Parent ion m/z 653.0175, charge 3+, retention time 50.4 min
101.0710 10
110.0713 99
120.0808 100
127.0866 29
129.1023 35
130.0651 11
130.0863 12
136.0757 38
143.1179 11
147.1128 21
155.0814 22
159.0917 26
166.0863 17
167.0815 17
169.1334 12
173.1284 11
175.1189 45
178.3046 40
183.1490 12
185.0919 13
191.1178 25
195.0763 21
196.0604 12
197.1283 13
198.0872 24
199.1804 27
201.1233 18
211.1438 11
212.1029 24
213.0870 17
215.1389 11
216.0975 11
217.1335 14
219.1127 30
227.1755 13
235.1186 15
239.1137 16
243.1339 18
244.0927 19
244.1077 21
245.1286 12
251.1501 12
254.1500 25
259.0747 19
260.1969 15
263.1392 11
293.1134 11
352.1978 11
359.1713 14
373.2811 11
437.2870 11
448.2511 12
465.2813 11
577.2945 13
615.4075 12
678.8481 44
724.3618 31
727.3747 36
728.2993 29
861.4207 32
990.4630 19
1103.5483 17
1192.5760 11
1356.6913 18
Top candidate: KFDLPPGVLEHFETATR, probability 90%
Cleavages seen: 9 of 16 | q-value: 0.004 | Precursor neutral mass: 1956.031 Da | Order not fixed by the main ion series: K1-L4, P6-V8, T14-T16
Identified fragments:
110.0713,immonium H
120.0808,immonium F
175.1189,y1
254.1500,internal PGV
448.2511,y4
577.2945,y5
678.8481,y12++
724.3618,y6
727.3747,y13++
861.4207,y7
990.4630,y8
1103.5483,y9
1356.6913,y12

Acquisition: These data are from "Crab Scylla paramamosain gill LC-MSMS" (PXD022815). Source species: Scylla paramamosain. Digested with trypsin. Mass spectrometer: Orbitrap Fusion Lumos. Fragmentation method: HCD.